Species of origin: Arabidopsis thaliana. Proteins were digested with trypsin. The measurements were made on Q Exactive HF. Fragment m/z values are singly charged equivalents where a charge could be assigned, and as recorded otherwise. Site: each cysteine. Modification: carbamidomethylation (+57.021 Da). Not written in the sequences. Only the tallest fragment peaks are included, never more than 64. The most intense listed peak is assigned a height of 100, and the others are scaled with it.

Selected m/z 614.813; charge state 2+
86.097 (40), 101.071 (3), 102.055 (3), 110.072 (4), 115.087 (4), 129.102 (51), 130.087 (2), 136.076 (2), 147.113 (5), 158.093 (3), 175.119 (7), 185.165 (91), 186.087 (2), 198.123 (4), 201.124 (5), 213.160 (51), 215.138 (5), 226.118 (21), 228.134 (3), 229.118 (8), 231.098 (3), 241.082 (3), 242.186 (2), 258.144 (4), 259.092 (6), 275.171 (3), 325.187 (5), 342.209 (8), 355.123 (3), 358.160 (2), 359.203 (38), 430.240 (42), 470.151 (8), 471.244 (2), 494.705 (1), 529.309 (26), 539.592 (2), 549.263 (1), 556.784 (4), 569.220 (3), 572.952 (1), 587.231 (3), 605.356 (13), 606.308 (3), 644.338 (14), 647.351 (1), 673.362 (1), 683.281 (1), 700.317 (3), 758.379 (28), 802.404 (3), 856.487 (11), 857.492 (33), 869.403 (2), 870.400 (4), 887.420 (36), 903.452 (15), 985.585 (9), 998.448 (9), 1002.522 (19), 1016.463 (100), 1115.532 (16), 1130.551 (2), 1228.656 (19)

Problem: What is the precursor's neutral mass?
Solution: In daltons, 1227.611, from (m/z − 1.00728) × 2.

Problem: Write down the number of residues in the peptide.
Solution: The peptide has 11 residues.

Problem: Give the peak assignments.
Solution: immonium L/I = 86.097; immonium E = 102.055; y1-NH3 = 158.093; y1 = 175.119; a2 = 185.165; int. VE-CO = 201.124; b2 = 213.160; int. VE = 229.118; int. EE-CO = 231.098; int. EE-H2O = 241.082; int. EE = 259.092; int. VEE = 358.160; y3 = 359.203; y4 = 430.240; b4 = 471.244; y5 = 529.309; y10-H2O 2+ = 549.263; y6 = 644.338; b6-NH3 = 683.281; b6 = 700.317; y7 = 758.379; y8-H2O = 869.403; y8-NH3 = 870.400; y8 = 887.420; y9-H2O = 998.448; y9 = 1016.463; y10 = 1115.532

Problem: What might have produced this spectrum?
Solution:
  IVEENDVAPSR (almost certain, 99%)

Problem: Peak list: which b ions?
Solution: b2, b4 and b6.